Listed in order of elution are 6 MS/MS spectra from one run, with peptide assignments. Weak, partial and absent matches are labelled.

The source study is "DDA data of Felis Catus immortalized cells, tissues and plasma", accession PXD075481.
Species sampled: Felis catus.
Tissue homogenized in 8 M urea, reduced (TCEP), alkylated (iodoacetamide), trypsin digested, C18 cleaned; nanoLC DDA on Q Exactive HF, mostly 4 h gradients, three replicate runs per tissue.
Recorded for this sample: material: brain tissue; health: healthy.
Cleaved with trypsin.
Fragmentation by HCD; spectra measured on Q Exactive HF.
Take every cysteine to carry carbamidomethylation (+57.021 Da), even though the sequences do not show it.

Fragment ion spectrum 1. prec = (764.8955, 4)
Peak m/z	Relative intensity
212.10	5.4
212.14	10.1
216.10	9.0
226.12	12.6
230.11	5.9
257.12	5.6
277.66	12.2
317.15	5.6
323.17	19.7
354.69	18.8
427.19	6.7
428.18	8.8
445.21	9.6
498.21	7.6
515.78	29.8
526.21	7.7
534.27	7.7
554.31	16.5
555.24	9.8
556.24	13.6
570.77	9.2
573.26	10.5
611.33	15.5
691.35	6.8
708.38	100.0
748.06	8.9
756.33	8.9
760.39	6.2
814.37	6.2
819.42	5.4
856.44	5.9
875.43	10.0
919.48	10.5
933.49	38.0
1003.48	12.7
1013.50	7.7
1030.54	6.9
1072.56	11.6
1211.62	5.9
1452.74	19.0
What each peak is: no ion series assigned
Putative peptide: unidentified
Neutral mass: 3055.553 Da

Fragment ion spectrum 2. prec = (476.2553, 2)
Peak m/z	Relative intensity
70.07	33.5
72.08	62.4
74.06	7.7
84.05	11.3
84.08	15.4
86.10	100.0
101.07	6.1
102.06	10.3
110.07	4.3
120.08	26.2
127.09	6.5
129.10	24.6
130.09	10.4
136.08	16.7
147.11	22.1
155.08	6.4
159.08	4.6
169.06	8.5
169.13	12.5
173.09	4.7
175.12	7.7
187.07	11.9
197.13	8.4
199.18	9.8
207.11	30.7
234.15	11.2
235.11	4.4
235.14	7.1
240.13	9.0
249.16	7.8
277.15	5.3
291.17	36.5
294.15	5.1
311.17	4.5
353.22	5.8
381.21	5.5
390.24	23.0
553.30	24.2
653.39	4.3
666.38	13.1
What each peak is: 147.11 is y1, 294.15 is y2, 235.11 is b2, 129.10 is y1-H2O, 130.09 is y1-NH3, 207.11 is a2, 70.07 is P immonium, 72.08 is V immonium, 84.08 is K-NH3 immonium, 120.08 is F immonium
Putative peptide: SFGPAVVM[Oxidation]K
Confidence in the match: 40%
Other candidates: something unlisted (60%)
Neutral mass: 950.496 Da
Probably co-isolated: EGVLYVGSK [z=2] - 187.07 is b2, 234.15 is y2, 291.17 is y3, 390.24 is y4, 553.30 is y5, 666.38 is y6

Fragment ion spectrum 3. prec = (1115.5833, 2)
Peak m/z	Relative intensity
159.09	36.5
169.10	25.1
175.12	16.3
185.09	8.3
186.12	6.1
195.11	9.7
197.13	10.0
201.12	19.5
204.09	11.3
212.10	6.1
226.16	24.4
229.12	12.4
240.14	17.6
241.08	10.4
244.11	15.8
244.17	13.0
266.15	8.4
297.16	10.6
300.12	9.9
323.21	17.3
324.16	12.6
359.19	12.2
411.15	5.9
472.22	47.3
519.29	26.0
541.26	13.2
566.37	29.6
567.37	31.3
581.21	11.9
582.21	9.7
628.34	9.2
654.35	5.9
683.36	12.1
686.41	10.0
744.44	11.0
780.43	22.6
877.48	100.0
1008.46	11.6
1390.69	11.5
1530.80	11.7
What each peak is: 359.19 is y3, 780.43 is y7, 877.48 is y8, 229.12 is b2, 472.22 is b4, 201.12 is a2, 300.12 is int(PSD), 519.29 is int(PPPNL), 541.26 is int(PSDLQ), 654.35 is int(PSDLQI), 159.09 is W immonium
Putative peptide: DIWGVEPSDLQIPPPNLPKD
Confidence in the match: 90%
Other candidates: -
PTMs: none | Share of listed intensity explained: 44% | Neutral mass: 2229.152 Da | Order not fixed by the main ion series: D1-I2, W3-G4, V5-I12, P14-L17, P18-D20

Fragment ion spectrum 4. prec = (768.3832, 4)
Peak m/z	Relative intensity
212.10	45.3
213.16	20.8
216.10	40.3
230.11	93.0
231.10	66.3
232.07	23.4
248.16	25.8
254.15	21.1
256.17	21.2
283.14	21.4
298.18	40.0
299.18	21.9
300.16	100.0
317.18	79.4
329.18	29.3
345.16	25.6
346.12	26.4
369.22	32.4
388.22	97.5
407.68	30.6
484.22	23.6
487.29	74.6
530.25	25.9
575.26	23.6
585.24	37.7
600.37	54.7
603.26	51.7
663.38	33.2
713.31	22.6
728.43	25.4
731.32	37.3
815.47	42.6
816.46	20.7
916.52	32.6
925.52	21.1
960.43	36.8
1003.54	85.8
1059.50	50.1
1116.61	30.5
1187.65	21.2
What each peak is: no ion series assigned
Putative peptide: none found
Neutral mass: 3069.504 Da

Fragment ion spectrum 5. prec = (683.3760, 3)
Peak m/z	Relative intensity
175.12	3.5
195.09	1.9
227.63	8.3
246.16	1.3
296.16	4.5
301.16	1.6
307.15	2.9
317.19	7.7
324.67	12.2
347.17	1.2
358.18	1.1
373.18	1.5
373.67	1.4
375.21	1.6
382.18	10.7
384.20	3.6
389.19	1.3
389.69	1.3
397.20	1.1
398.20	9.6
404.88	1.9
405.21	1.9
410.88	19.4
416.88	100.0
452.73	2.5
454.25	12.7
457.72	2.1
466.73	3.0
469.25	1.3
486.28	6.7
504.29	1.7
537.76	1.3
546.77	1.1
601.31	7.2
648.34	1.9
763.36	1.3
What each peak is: no ion series assigned
Putative peptide: none found
Neutral mass: 2047.106 Da

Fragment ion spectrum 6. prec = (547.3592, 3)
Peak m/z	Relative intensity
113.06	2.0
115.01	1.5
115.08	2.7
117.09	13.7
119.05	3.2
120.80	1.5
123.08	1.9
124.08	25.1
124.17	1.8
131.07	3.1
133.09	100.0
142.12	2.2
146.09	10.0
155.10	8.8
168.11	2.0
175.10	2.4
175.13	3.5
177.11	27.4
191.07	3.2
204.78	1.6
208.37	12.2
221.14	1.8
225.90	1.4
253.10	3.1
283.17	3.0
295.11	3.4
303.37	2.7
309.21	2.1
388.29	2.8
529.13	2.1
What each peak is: no ion series assigned
Putative peptide: none found
Neutral mass: 1639.056 Da